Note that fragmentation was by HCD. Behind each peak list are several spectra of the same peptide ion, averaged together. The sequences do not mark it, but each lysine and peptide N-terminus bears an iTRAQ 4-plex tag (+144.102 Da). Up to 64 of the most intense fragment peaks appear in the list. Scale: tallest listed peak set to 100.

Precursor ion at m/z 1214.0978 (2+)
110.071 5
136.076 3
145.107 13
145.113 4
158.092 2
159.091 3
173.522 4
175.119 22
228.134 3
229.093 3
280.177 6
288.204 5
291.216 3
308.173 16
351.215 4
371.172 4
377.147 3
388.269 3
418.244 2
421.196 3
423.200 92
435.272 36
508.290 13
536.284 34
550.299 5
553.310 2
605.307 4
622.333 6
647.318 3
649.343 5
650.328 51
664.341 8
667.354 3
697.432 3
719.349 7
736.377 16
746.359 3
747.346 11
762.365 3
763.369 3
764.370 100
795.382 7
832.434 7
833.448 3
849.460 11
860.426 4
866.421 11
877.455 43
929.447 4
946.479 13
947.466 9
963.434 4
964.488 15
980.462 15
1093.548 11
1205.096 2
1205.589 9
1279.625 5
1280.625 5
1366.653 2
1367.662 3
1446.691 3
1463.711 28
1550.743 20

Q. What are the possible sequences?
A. YDLNNISPSWLNAMNDFLR
Probability correct: 99%
Also possible: none in contention

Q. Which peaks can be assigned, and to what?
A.
b5 764.370
b2 423.200
b4 650.328
b6 877.455
y3 435.272
b3 536.284
y12 1463.711
y1 175.119
y13 1550.743
a5 736.377
b1 308.173
b7 964.488
y8 980.462
a3 508.290
whole tag 145.107
y9 1093.548
b5-NH3 747.346
a6 849.460
y7 866.421
p-NH3++ 1205.589
b7-NH3 947.466
y5 664.341
y6 795.382
a1 280.177
a4 622.333
y4 550.299
y10 isotope 1280.625
y10 1279.625
y2 288.204
b6-NH3 860.426
y8-NH3 963.434
internal-PSW 371.172
internal-LN 228.134
b5-H2O 746.359
y11 isotope 1367.662
y5-NH3 647.318
imm Y 136.076
internal-NN 229.093
imm W 159.091
y12-NH3 1446.691
internal-NDF 377.147
y11 1366.653
p-H2O++ 1205.096
y3-NH3 418.244
y1-NH3 158.092

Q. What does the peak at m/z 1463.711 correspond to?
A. m/z 1463.711 is identified as y12, representing the last 12 residues (PSWLNAMNDFLR), charge 1+.

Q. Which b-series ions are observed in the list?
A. b1, b2, b3, b4, b5, b6 and b7.

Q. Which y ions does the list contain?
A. y1, y2, y3, y4, y5, y6, y7, y8, y9, y10, y11, y12 and y13.